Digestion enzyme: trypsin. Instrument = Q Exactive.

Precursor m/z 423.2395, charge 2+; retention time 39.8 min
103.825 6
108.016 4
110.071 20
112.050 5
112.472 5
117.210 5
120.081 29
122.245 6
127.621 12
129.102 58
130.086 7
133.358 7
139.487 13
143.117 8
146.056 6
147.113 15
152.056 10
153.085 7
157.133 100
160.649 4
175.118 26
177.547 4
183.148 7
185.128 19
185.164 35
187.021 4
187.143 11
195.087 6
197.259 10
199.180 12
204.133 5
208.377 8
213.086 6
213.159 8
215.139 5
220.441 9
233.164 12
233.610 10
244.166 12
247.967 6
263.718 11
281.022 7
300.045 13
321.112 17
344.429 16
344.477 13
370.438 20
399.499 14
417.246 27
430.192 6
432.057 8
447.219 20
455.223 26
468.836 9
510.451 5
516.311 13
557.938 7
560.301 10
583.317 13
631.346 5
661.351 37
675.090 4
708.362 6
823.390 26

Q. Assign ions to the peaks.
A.
  147.113 y(1) +K
  447.219 y(4) +NGE
  560.301 y(5) +I
  661.351 y(6) +T
  185.128 b(2) +AI
  129.102 y(1)-H2O
  130.086 y(1)-NH3
  430.192 y(4)-NH3
  157.133 a(2)

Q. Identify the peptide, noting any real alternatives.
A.
1. AITINGEK (98%)

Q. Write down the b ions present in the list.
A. b2.